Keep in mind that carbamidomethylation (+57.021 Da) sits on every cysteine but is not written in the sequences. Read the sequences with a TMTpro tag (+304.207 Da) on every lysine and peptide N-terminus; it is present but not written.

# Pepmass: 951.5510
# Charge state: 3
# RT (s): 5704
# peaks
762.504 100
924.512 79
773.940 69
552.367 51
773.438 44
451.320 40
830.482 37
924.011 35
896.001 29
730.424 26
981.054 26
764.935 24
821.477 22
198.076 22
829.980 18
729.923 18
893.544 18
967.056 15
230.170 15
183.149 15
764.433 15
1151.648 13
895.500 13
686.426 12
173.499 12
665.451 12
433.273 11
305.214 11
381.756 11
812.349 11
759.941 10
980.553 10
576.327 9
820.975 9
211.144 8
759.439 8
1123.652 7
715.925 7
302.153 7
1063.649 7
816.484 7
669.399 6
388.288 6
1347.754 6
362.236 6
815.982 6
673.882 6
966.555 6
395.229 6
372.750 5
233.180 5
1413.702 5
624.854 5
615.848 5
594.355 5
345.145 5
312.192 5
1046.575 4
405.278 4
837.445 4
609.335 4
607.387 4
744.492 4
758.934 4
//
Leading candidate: GAPRPPPSSPPLSIMGLMPLTK
Probability: 99%
Modified residues: only the fixed ones; Calculated monoisotopic mass: 2851.6313 Da; Share of listed intensity explained: 64%; Bond coverage: 15 of 21; Source protein: Gamma-aminobutyric acid type B receptor subunit 2 (Gabbr2, O88871); Taxon: Rattus norvegicus; Precursor neutral mass: 2851.631 Da; Residues whose order the peaks leave open: P3-R4, P5-S9, P11-L12
Fragment ions: 183.15 = internal-PL-28 | 211.14 = internal-PL | 302.15 = internal-IMG | 305.21 = tag ion | 312.19 = internal-PLT | 362.24 = b1 | 372.75 = y4-18^2 | 381.76 = y4^2 | 395.23 = internal-SPPL | 405.28 = a2 | 433.27 = b2 | 451.32 = y1 | 552.37 = y2 | 576.33 = b9^2 | 615.85 = b10-18^2 | 624.85 = b10^2 | 665.45 = y3 | 669.40 = b4-17 | 686.43 = b4 | 729.92 = b12^2 | 730.42 = b12^2 M+1 | 744.49 = y4-18 | 762.50 = y4 | 764.43 = b13-18^2 | 764.94 = b13-18^2 M+1 | 773.44 = b13^2 | 773.94 = b13^2 M+1 | 820.98 = b14-18^2 | 829.98 = b14^2 | 893.54 = y5 | 895.50 = b15^2 | 924.01 = b16^2 | 980.55 = b17^2 | 1063.65 = y7 | 1123.65 = a9 | 1151.65 = b9

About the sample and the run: This one is from Rattus norvegicus. Recorded for this sample: material: whole brain. The proteins underwent trypsin digestion. The spectra come from Orbitrap Fusion, and fragmentation was by HCD.